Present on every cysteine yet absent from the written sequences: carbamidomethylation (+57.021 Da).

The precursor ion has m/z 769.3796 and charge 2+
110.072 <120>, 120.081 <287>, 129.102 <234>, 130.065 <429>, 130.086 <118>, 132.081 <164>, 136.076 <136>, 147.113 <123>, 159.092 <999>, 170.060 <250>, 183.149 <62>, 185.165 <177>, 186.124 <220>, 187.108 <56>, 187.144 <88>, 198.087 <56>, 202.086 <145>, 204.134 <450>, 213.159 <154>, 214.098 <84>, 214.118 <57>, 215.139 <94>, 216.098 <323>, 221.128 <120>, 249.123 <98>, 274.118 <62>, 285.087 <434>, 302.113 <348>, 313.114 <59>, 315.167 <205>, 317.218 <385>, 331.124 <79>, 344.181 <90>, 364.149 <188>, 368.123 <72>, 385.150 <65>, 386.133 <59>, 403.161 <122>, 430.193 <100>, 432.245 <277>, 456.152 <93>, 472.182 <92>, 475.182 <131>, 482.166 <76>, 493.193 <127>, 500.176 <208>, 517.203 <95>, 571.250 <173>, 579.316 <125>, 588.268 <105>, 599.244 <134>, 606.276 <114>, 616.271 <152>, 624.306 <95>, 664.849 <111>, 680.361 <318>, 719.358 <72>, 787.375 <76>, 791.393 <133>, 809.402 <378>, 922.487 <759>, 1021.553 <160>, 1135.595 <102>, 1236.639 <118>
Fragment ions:
| m/z | ion |
|---|---|
| 159.09 | immonium W |
| 922.49 | y8 |
| 204.13 | y2 |
| 317.22 | y3 |
| 809.40 | y7 |
| 302.11 | b2 |
| 216.10 | internal-TN |
| 680.36 | y6 |
| 120.08 | immonium F |
| 432.25 | y4 |
| 129.10 | y1-H2O |
| 186.12 | y2-H2O |
| 500.18 | b4-NH3 |
| 315.17 | internal-TNV |
| 364.15 | internal-TFD |
| 185.17 | internal-VI-CO |
| 1021.55 | y9 |
| 213.16 | internal-VI |
| 616.27 | b5 |
| 599.24 | b5-NH3 |
| 791.39 | y7-H2O |
| 493.19 | internal-ETFD |
| 579.32 | y5 |
| 147.11 | y1 |
| 403.16 | b3 |
| 221.13 | internal-TF-CO |
| 130.09 | y1-NH3 |
| 1236.64 | y11 |
| 1135.60 | y10 |
| 430.19 | internal-DTNV |
| 249.12 | internal-TF |
| 517.20 | b4 |
| 344.18 | internal-IET |
| 331.12 | internal-DTN |
| 385.15 | b3-H2O |
| 274.12 | a2 |
| 313.11 | internal-DTN-H2O |
| 214.12 | internal-NV |
| 187.11 | y2-NH3 |
| 198.09 | internal-TN-H2O |
Peptide candidates:
1) WDTNVIETFDIGK 0.99
Calculated monoisotopic mass: 1536.7460 Da; Backbone bonds with an ion: 11 of 12; Protein: START domain-containing protein 10 (stard10, A0A8P4GB44); Protein's organism: Dicentrarchus labrax; Neutral mass: 1536.745 Da

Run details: The sample material stems from Dicentrarchus labrax. Proteolysis: trypsin. Spectrometer: Q Exactive.